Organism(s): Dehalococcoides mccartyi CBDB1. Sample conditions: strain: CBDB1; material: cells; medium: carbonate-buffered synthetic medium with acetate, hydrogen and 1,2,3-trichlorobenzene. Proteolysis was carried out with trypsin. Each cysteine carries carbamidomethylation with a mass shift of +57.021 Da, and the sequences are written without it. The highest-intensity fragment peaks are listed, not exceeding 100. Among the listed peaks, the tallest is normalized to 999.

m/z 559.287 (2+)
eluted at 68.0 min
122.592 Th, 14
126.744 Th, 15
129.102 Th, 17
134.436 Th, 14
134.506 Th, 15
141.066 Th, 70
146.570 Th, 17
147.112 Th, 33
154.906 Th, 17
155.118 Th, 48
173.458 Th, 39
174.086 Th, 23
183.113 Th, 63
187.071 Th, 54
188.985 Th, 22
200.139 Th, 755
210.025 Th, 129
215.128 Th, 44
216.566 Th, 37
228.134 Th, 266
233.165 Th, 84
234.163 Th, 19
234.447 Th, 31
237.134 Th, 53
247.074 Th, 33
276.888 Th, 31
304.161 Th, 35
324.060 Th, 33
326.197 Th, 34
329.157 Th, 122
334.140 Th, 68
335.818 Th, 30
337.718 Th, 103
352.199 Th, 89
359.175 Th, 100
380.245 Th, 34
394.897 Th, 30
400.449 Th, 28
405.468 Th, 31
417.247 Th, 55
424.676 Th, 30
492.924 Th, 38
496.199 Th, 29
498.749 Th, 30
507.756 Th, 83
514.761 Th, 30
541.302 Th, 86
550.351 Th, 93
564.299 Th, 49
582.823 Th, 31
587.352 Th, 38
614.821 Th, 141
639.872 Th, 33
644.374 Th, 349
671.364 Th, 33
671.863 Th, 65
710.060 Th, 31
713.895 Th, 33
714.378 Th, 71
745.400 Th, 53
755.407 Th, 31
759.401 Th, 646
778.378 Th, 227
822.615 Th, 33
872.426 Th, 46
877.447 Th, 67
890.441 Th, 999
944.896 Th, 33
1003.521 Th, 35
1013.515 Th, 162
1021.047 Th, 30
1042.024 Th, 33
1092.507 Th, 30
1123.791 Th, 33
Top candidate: NLMDGGILER (confidence 99%)
Modifications: none
Theoretical neutral mass: 1116.5597 Da
Bond coverage: 7 of 9
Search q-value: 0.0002
Organism: Dehalococcoides mccartyi
Precursor neutral mass: 1116.559 Da
Peaks accounted for:
m/z 890.441: y8
m/z 200.139: a2
m/z 759.401: y7
m/z 644.374: y6
m/z 228.134: b2
m/z 359.175: b3
m/z 417.247: y3
m/z 872.426: y8-H2O
m/z 587.352: y5
m/z 304.161: y2
m/z 1003.521: y9
m/z 247.074: int(MD)